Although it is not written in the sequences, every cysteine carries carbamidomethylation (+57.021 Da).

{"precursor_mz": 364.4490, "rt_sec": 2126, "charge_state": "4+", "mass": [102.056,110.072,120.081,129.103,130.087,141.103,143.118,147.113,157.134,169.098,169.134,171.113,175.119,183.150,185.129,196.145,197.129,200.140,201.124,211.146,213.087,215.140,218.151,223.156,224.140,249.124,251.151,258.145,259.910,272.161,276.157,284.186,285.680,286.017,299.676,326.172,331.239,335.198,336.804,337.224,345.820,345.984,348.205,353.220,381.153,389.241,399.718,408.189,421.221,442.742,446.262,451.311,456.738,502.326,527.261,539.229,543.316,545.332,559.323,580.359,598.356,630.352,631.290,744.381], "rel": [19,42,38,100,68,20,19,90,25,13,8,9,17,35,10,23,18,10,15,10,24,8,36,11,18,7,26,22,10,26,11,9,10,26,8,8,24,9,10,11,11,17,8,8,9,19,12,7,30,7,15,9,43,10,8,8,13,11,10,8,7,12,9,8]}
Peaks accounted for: y1 at 147.113, y2 at 218.151, y3 at 331.239, y4 at 446.262, y5 at 543.316, y5++ at 272.161, b2 at 169.098, b6++ at 335.198, b7++ at 399.718, b8++ at 456.738, y1-H2O at 129.103, y1-NH3 at 130.087, y2-H2O at 200.140, y2-NH3 at 201.124, a2 at 141.103, internal-PDL at 326.172, internal-PLH at 348.205, internal-HEN at 381.153, imm(E) at 102.056, imm(H) at 110.072
Top candidate: APLHLHENPDLAK 0.99
Mods: none; Molecular formula: C65H103N19O19; Monoisotopic mass: 1453.7678 Da; Explained intensity: 48%; Backbone bonds with an ion: 8 of 12; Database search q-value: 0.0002; Source protein: Nck-associated protein 1-like (NCKAP1L, P55160); Location: 501-513; Precursor neutral mass: 1453.767 Da

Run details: The sample derives from Homo sapiens. Conditions of this sample: time: 3 h; method: label-free. The proteins underwent trypsin digestion. The fragments were produced by HCD.